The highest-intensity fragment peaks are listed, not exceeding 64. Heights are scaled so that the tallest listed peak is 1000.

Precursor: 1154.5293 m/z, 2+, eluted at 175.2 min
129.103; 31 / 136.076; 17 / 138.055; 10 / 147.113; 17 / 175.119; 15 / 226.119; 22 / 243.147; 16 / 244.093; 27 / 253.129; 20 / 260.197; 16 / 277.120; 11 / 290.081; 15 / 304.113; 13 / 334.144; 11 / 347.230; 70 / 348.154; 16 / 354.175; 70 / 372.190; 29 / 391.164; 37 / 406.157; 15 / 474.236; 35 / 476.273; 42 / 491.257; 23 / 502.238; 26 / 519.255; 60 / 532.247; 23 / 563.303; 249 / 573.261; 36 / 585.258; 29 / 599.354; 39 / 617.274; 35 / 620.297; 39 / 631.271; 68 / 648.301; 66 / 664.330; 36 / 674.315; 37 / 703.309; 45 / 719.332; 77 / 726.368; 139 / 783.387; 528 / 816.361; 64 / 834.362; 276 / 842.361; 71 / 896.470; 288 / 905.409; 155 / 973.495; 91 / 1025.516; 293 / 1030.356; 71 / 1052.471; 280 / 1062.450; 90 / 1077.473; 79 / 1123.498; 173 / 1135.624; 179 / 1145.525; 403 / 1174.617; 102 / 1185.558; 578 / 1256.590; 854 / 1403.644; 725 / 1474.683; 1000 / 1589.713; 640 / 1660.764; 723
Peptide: KNEFEADAFAC[Carbamidomethyl]ELGYSESLK
Estimated probability: 0.99
Could also be: none
Precursor error: +3.3 ppm
Share of listed intensity explained: 88%
Backbone bonds with an ion: 18 of 19
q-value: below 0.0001
Observed mass: 2307.044 Da
Peak labels:
129.103; 31 "y1-H2O+" / 136.076; 17 "imm Y" / 138.055; 10 "?" / 147.113; 17 "y1+" / 175.119; 15 "?" / 226.119; 22 "b2-NH3+" / 243.147; 16 "b2+" / 244.093; 27 "internal-NE" / 253.129; 20 "?" / 260.197; 16 "y2+" / 277.120; 11 "internal-EF" / 290.081; 15 "internal-C[Carbamidomethyl]E" / 304.113; 13 "internal-SES" / 334.144; 11 "?" / 347.230; 70 "y3+" / 348.154; 16 "internal-FEA" / 354.175; 70 "b3-H2O+" / 372.190; 29 "b3+" / 391.164; 37 "internal-NEF" / 406.157; 15 "?" / 474.236; 35 "?" / 476.273; 42 "y4+" / 491.257; 23 "?" / 502.238; 26 "b4-NH3+" / 519.255; 60 "b4+" / 532.247; 23 "?" / 563.303; 249 "y5+" / 573.261; 36 "?" / 585.258; 29 "?" / 599.354; 39 "?" / 617.274; 35 "?" / 620.297; 39 "?" / 631.271; 68 "b5-NH3+" / 648.301; 66 "b5+" / 664.330; 36 "?" / 674.315; 37 "?" / 703.309; 45 "?" / 719.332; 77 "b6+" / 726.368; 139 "y6+" / 783.387; 528 "y7+" / 816.361; 64 "b7-H2O+" / 834.362; 276 "b7+" / 842.361; 71 "?" / 896.470; 288 "y8+" / 905.409; 155 "b8+" / 973.495; 91 "?" / 1025.516; 293 "y9+" / 1030.356; 71 "?" / 1052.471; 280 "b9+" / 1062.450; 90 "?" / 1077.473; 79 "?" / 1123.498; 173 "b10+" / 1135.624; 179 "?" / 1145.525; 403 "prec-H2O++" / 1174.617; 102 "?" / 1185.558; 578 "y10+" / 1256.590; 854 "y11+" / 1403.644; 725 "y12+" / 1474.683; 1000 "y13+" / 1589.713; 640 "y14+" / 1660.764; 723 "y15+"

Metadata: Species listed for the study: Homo sapiens and Toxoplasma gondii RH. Recorded for this sample: strain: RH AP2XII-1 mAID / AP2XI-2 mAID; material: infected human foreskin fibroblast cells; genotype: AP2XII-1 and AP2XI-2 conditional double knockdown (auxin-inducible degron); treatment: indole-3-acetic acid (AP2 depletion); time: 48 h; medium: DMEM with 10% fetal bovine serum. Protein digestion was performed with trypsin. Which instrument? Q Exactive HF.